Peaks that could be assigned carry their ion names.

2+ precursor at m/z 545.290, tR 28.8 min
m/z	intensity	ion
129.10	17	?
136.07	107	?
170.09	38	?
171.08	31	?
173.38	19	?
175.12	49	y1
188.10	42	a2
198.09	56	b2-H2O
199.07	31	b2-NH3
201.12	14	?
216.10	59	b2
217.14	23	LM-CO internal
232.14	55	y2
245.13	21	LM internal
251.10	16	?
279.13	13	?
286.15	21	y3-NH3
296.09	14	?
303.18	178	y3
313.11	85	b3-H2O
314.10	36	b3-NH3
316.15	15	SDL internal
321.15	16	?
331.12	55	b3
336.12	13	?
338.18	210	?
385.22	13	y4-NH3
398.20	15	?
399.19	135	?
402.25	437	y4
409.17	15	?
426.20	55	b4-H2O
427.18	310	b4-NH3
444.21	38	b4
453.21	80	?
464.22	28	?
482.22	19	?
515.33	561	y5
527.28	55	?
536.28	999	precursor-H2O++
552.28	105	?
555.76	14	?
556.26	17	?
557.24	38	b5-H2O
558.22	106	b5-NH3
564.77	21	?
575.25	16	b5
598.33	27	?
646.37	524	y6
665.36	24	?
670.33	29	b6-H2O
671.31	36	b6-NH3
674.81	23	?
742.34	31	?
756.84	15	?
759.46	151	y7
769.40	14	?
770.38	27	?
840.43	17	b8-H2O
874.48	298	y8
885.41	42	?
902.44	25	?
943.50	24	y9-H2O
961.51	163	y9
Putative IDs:
1. QSDLMIVAGR | 0.99
Modified residues: none
Formula: C45H80N14O15S
Explained intensity: 79%
Backbone bonds with an ion: 9 of 9
From protein: NADH-quinone oxidoreductase subunit B (nqo6, A0A0D8FYQ3)
Residues: 65-74
Protein's organism: Ferrimicrobium acidiphilum
Neutral mass: 1088.565 Da

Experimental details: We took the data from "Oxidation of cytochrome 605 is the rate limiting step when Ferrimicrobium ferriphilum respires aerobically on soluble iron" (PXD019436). Sampled organism(s): Ferrimicrobium acidiphilum DSM 19497. Protease for the digest: trypsin. Precursors were fragmented using HCD; instrument: Orbitrap Fusion.